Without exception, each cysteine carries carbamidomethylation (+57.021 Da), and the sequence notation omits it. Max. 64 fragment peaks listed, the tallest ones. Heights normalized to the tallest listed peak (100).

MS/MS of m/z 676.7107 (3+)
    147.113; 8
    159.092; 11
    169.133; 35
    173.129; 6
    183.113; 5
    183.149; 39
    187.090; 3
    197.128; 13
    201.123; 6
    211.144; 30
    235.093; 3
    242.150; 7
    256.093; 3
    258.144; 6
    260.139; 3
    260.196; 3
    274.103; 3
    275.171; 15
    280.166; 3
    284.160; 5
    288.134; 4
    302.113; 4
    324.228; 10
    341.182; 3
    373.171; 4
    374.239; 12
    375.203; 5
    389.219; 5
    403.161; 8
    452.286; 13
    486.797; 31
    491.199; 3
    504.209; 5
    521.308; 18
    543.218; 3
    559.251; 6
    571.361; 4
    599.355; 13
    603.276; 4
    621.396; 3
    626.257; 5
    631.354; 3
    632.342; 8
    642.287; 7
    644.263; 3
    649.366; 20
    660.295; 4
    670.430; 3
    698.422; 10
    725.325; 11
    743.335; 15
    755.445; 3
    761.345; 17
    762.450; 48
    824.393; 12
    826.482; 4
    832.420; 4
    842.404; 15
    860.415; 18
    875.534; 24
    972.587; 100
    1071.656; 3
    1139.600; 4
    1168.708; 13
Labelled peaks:
y1 +K	147.11
y3 +GA	275.17
y4 +V	374.24
y5 +F	521.31
y6 +Q	649.37
y7 +L	762.45
y8 +L	875.53
y9 +P	972.59
y9²⁺	486.80
y10 +V	1071.66
y11 +P	1168.71
b2 +VT	201.12
b5 +TWD	603.28
b7 +TG	761.35
b8 +V	860.42
y3-NH3	258.14
y6-NH3	632.34
b2-H2O	183.11
b3-H2O	284.16
b7-H2O	743.34
b8-H2O	842.40
a2	173.13
a8	832.42
int(VP-CO)	169.13
int(PL-CO)	183.15
int(VP)	197.13
int(PL)	211.14
int(LQ)	242.15
int(DTG-H2O)	256.09
int(TW-CO)	260.14
int(DTG)	274.10
int(TW)	288.13
int(WD)	302.11
int(PLL)	324.23
int(DTGV)	373.17
int(QFV)	375.20
int(LQF)	389.22
int(TWD)	403.16
int(PLLQ)	452.29
int(TTWD)	504.21
int(PLLQF)	599.36
int(PLLQFV)	698.42
imm. W	159.09
Best hit: VTTWDTGVPVPLLQFVGAK [fairly confident, 95%]
Formula: C96H150N22O26
Mass error: +0.5 ppm
Intensity explained: 87%
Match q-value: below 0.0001
Residues the ladder does not order: V1-T2, T3-D5, T6-G7, G17-A18

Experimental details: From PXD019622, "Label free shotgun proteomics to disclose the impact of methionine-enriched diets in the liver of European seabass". Derived from Dicentrarchus labrax. Recorded for this sample: material: liver; time: 85 days of feeding. The proteins underwent trypsin digestion. The mass spectrometer was Q Exactive.